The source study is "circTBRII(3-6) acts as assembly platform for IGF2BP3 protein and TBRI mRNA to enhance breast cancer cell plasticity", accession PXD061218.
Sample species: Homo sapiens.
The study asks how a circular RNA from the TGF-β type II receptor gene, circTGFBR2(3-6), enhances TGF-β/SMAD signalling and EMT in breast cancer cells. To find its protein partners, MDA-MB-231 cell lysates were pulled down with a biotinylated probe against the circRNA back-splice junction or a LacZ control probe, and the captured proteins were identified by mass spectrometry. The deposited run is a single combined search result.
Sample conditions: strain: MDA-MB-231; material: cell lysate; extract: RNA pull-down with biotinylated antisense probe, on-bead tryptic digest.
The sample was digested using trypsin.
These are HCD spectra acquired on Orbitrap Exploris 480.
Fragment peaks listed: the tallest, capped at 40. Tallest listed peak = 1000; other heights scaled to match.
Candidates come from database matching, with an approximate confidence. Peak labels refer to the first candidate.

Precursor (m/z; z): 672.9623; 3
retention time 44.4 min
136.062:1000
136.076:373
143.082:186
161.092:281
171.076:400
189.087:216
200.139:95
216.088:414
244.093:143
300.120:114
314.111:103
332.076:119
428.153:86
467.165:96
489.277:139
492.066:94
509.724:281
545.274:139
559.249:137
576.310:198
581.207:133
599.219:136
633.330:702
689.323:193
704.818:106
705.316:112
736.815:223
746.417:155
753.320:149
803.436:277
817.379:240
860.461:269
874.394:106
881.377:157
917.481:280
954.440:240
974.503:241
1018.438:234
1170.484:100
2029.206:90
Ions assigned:
  171.076 b2-H2O
  136.076 Imm-Y
  161.092 a2
  509.724 y8^2+
  817.379 y7-CH4SO
  954.440 y8-CH4SO
  1018.438 y8
  736.815 y11^2+
  189.087 b2
  689.323 y6-CH4SO
  881.377 y7
  753.320 y6
  300.120 b3-H2O
  705.316 y11-CH4SO^2+ 13C
  704.818 y11-CH4SO^2+
Match: STENLYYQHQSENTM(ox)R 0.90
PTMs: oxidation on M15
Chemical formula: C83H125N25O32S
Monoisotopic mass: 2015.8643 Da
Cleavages seen: 5 of 15
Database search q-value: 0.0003
Protein match: 5'-3' DNA helicase ZGRF1 (ZGRF1, Q86YA3)
Location: 307-322
Species: Homo sapiens
Neutral mass: 2015.865 Da
Stretches of unproven order: S1-T2, E3-L5, Y6-Q8, S11-R16